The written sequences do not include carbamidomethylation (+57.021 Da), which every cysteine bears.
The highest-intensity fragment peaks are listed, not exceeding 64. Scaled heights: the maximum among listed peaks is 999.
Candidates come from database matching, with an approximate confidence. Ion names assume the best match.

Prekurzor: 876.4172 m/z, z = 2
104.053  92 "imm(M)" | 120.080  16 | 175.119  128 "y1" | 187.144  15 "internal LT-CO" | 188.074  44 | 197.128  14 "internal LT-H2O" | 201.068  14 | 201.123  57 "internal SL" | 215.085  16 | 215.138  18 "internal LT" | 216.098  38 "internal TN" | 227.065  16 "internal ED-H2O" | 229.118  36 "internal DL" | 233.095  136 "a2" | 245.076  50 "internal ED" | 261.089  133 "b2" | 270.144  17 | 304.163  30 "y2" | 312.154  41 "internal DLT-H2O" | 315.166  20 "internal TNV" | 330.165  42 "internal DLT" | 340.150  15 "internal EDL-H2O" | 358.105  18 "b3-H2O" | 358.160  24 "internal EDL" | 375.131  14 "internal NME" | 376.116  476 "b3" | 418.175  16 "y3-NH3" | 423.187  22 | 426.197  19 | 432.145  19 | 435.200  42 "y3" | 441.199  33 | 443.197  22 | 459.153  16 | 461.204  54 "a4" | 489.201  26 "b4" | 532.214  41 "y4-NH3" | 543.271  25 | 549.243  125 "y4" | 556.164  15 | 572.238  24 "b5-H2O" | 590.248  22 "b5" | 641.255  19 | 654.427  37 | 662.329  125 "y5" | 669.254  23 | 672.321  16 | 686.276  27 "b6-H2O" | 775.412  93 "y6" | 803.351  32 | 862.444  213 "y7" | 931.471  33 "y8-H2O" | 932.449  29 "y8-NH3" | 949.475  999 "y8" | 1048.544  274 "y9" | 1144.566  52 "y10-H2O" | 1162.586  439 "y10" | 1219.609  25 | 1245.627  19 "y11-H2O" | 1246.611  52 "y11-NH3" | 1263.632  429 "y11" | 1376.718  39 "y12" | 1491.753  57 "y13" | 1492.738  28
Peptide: MEDLTNVSSLLNMER (confidence 0.99)
PTMs: none
Formula: C71H122N20O27S2
Monoisotopic mass: 1750.8230 Da
Precursor mass error: -1.8 ppm
Explained intensity: 91%
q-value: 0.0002
Measured neutral mass: 1750.820 Da
Residues the ladder does not order: M1-E2

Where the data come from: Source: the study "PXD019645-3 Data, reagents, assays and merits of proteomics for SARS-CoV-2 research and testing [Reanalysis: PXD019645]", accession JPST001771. Sample details: material: cells. The proteins underwent trypsin digestion. Data were collected on Orbitrap Fusion Lumos.